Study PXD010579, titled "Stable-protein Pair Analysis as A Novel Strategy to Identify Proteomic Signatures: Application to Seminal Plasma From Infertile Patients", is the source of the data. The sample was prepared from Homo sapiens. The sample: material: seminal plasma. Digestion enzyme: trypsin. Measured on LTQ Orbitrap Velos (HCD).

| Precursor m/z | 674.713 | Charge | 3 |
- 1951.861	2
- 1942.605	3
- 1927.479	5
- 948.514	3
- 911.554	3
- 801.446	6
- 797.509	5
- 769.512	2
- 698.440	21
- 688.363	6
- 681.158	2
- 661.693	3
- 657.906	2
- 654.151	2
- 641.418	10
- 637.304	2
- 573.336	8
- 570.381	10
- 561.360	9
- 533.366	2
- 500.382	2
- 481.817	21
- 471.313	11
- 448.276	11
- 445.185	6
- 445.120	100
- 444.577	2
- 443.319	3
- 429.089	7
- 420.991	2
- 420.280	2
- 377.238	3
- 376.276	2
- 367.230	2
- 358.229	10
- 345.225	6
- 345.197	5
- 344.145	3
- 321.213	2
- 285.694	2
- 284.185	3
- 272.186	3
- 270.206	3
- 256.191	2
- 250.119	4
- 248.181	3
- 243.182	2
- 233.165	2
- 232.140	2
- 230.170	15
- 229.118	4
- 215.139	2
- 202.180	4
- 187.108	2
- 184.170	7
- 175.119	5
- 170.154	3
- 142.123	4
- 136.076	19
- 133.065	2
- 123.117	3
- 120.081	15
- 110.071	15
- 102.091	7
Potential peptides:
1) [TMT6plex]-QIVAGVNYFLDVELGR [99%]
Modifications: a TMT 6/10/11-plex tag on the N-terminus
Formula: C90[13C]4H149N22[15N]O26
Explained intensity: 37%
Backbone bonds with an ion: 14 of 15
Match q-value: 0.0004
Protein match: Cystatin-C (CST3, P01034)
Species: Homo sapiens
Order not shown by the fragments: V12-E13
Labelled peaks: 698.440 [b5]; 136.076 [Y immonium]; 120.081 [F immonium]; 230.170 [cleaved tag]; 471.313 [b2]; 570.381 [b3]; 641.418 [b4]; 358.229 [b1]; 573.336 [y5]; 688.363 [y6]; 801.446 [y7]; 345.225 [y3]; 175.119 [y1]; 797.509 [b6]; 911.554 [b7]; 443.319 [a2]; 948.514 [y8]; 344.145 [internal DVE]; 769.512 [a6]; 232.140 [y2]